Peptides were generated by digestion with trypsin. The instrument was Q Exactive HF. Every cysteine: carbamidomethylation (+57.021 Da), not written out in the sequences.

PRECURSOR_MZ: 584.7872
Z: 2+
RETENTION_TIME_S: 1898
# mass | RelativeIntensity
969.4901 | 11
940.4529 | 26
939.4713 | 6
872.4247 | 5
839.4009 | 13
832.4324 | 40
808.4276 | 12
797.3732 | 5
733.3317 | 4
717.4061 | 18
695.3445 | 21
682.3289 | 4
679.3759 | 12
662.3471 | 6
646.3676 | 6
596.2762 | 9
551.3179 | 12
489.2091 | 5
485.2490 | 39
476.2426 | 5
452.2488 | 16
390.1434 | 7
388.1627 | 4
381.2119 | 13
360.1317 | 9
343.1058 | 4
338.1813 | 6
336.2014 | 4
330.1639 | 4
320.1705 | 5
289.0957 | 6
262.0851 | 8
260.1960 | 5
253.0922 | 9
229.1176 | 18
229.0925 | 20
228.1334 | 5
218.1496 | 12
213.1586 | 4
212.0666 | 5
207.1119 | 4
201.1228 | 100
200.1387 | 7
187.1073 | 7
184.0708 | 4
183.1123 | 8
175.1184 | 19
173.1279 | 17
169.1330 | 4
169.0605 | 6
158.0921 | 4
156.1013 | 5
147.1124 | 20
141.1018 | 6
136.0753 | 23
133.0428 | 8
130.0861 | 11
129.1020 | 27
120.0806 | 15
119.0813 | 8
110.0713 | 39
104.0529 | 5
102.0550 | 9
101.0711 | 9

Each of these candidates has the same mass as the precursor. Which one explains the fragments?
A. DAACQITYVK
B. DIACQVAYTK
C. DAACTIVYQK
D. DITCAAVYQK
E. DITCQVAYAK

E; DITCQVAYAK. How many b and y ions does each candidate match? 1 for A, 3 for B, 1 for C, 6 for D and 10 for E.

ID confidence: secure
Explained peaks: 101.0711 imm(Q), 129.1020 y1-H2O, 130.0861 y1-NH3, 133.0428 imm(C(cam)), 136.0753 imm(Y), 147.1124 y1, 200.1387 y2-H2O, 201.1228 a2, 218.1496 y2, 229.1176 b2, 330.1639 b3, 381.2119 y3, 388.1627 internal CQV, 390.1434 internal TCQ, 452.2488 y4, 489.2091 internal TCQV, 551.3179 y5, 662.3471 y6-NH3, 679.3759 y6, 839.4009 y7, 940.4529 y8